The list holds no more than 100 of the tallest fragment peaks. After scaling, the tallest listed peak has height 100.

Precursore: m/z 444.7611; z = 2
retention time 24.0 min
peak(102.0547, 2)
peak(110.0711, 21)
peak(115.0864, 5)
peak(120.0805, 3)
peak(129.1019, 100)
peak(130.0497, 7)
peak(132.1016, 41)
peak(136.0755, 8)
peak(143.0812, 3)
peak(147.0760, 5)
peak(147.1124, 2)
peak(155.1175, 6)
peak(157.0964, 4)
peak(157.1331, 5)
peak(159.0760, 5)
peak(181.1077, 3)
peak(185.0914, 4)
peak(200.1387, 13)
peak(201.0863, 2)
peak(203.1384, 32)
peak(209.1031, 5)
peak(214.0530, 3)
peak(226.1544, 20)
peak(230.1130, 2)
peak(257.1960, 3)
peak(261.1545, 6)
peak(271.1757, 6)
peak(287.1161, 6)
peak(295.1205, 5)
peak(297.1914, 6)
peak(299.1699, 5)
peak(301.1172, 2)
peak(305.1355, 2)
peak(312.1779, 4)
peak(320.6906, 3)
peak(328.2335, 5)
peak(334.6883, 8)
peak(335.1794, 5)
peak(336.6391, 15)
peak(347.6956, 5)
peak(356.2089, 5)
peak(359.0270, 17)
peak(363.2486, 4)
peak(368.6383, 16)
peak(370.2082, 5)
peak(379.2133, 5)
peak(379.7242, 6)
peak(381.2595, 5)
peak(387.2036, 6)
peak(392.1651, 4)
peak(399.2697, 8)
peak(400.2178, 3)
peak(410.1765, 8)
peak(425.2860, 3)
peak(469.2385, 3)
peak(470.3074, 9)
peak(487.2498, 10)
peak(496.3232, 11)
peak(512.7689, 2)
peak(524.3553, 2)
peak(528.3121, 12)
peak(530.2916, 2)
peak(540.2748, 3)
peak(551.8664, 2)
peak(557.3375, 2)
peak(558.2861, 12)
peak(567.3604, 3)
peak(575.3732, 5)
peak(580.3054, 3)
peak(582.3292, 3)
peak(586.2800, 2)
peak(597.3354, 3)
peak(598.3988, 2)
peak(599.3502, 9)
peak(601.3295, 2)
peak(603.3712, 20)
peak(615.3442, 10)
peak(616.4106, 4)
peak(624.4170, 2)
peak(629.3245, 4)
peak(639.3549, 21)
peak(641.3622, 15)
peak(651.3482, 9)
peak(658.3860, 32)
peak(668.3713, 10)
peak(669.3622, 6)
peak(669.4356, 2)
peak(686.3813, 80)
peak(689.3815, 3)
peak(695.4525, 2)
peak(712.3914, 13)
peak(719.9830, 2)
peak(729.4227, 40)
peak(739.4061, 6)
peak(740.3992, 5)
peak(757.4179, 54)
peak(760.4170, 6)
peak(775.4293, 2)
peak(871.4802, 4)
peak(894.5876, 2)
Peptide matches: {"KAKAESAAL": "very high"}
Modifications: none; Chemical formula: C38H69N11O13; Mass error: +0.0 ppm; Explained intensity: 43%; Bonds covered: 8 of 8; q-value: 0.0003; From protein: Transforming acidic coiled-coil-containing protein 1 (TACC1, O75410); Observed mass: 887.508 Da
Fragment matches: 102.0547: immonium E, 132.1016: y1, 200.1387: b2, 203.1384: y2, 230.1130: internal SAA, 271.1757: internal AKA, 299.1699: b6-H2O++, 328.2335: b3, 334.6883: b7-H2O++, 335.1794: b7-NH3++, 370.2082: b8-H2O++, 379.2133: b8++, 381.2595: b4-H2O, 399.2697: b4, 400.2178: internal AKAE, 528.3121: b5, 597.3354: b6-H2O, 615.3442: b6, 658.3860: a7, 668.3713: b7-H2O, 686.3813: b7, 689.3815: y7, 729.4227: a8, 739.4061: b8-H2O, 757.4179: b8, 760.4170: y8

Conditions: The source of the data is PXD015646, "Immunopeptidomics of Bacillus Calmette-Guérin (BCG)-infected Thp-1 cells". Experimental condition: organism: Homo sapiens infected with Mycobacterium bovis BCG; strain: THP-1; material: macrophage-like cells (PMA-differentiated); treatment: infection with BCG-GFP; extract: HLA class I-bound peptides (W6/32 immunoprecipitation); fraction: pooled odd HPLC fractions. Which protease was used? None; the peptides were measured undigested. MS instrument: Orbitrap Fusion Lumos.